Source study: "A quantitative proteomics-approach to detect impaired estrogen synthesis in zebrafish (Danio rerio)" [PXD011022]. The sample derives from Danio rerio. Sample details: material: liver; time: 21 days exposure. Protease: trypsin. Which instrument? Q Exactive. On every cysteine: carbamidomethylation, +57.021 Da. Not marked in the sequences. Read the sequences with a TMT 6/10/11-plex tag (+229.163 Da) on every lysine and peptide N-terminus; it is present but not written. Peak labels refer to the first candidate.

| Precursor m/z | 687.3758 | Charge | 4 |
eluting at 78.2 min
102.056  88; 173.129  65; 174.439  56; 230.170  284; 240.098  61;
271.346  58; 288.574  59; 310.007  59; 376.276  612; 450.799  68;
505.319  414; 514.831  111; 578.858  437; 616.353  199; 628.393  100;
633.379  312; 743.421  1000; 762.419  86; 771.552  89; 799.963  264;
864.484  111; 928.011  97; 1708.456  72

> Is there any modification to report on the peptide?
The answer is no.

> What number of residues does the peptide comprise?
Residues: 18.

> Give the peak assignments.
y(1) = 376.276, y(2) = 505.319, y(3) = 633.379, y(4) = 762.419, b(3) = 771.552, b(4)(2+) = 450.799, b(5)(2+) = 514.831, b(6)(2+) = 578.858, b(7)(2+) = 628.393, b(9)(2+) = 743.421, b(10)(2+) = 799.963, b(11)(2+) = 864.484, y(3)-NH3 = 616.353, immonium E = 102.056, tag ion = 230.170

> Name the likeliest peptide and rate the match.
AKLEQQVDDLEGSLEQEK
Estimated confidence: 0.99
Alternative assignments: none close

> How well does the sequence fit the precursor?
Taking 687.3824 as the calculated m/z, the error equals -9.6 ppm.

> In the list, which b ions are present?
b3, b4, b5, b6, b7, b9, b10 and b11.